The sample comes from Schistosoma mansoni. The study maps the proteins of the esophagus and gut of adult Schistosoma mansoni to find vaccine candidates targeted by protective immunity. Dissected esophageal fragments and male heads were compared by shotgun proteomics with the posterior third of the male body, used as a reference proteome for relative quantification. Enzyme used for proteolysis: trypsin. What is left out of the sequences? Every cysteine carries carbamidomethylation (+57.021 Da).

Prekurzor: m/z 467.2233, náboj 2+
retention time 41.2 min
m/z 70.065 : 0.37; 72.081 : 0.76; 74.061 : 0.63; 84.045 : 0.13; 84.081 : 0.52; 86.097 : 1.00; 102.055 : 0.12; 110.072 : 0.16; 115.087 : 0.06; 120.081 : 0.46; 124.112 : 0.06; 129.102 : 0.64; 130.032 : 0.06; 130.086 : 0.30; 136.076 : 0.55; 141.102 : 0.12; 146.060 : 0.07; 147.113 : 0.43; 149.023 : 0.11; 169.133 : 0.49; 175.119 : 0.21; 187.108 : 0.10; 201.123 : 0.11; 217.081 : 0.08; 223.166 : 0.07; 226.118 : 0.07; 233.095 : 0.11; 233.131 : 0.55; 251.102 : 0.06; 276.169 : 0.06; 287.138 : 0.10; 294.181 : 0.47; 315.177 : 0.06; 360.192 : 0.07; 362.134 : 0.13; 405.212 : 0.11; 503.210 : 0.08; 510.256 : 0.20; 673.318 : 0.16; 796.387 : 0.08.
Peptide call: M(ox)IYSEFK [0.99]
Mods: oxidation on M1
Formula: C43H64N8O13S
Theoretical neutral mass: 932.4314 Da
Cleavages seen: 4 of 6
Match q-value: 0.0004
Measured neutral mass: 932.432 Da
Residues whose order the peaks leave open: M1-I2, S4-E5
Identified fragments:
m/z 70.065 : 0.37 <none>; 72.081 : 0.76 <none>; 74.061 : 0.63 <none>; 84.045 : 0.13 <immonium E-H2O>; 84.081 : 0.52 <immonium K-NH3>; 86.097 : 1.00 <immonium L/I>; 102.055 : 0.12 <immonium E>; 110.072 : 0.16 <none>; 115.087 : 0.06 <none>; 120.081 : 0.46 <immonium F>; 124.112 : 0.06 <none>; 129.102 : 0.64 <y1-H2O>; 130.032 : 0.06 <none>; 130.086 : 0.30 <y1-NH3>; 136.076 : 0.55 <immonium Y>; 141.102 : 0.12 <none>; 146.060 : 0.07 <none>; 147.113 : 0.43 <y1>; 149.023 : 0.11 <none>; 169.133 : 0.49 <none>; 175.119 : 0.21 <none>; 187.108 : 0.10 <none>; 201.123 : 0.11 <none>; 217.081 : 0.08 <int(SE)>; 223.166 : 0.07 <none>; 226.118 : 0.07 <none>; 233.095 : 0.11 <none>; 233.131 : 0.55 <a2>; 251.102 : 0.06 <int(YS)>; 276.169 : 0.06 <y2-H2O>; 287.138 : 0.10 <none>; 294.181 : 0.47 <y2>; 315.177 : 0.06 <none>; 360.192 : 0.07 <b3-CH4SO>; 362.134 : 0.13 <none>; 405.212 : 0.11 <y3-H2O>; 503.210 : 0.08 <none>; 510.256 : 0.20 <y4>; 673.318 : 0.16 <y5>; 796.387 : 0.08 <none>.